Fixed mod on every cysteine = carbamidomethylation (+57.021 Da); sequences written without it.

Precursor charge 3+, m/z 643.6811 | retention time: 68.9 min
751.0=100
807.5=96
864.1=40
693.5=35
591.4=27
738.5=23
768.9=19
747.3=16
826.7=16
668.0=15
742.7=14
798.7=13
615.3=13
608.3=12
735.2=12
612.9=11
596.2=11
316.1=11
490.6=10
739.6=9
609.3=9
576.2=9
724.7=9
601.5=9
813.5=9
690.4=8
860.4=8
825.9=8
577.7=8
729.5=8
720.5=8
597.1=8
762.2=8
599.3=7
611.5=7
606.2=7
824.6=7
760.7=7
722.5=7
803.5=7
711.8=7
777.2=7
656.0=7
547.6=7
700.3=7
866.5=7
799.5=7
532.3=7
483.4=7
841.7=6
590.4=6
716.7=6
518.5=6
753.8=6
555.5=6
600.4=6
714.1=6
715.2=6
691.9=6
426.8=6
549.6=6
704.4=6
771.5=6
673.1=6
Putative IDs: {"SDILDLRQQLQEITEK": 0.99}
Elemental formula: C82H141N23O30
Precursor mass error: +0.0 ppm
Cleavages seen: 9 of 15
Observed mass: 1928.021 Da
Fragment assignments: 316.1 is b3+; 656.0 is b11++; 693.5 is y11++; 720.5 is b12++; 729.5 is y6-H2O+; 747.3 is y6+; 751.0 is y12++; 807.5 is y13++; 813.5 is b7+; 860.4 is y7+; 864.1 is y14++

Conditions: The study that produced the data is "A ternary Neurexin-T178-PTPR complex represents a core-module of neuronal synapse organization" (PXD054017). Species listed for the study: Mus musculus and Rattus norvegicus. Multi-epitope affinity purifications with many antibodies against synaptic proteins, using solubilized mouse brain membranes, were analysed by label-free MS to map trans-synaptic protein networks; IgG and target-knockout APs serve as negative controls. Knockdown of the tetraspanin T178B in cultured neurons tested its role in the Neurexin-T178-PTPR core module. Conditions of this sample: material: brain membrane fraction; treatment: affinity purification with anti-GBRG2; method: Orbitrap Elite, CID top10. For digestion, trypsin was used. Low-resolution MS/MS; allow 0.5 m/z on fragment masses.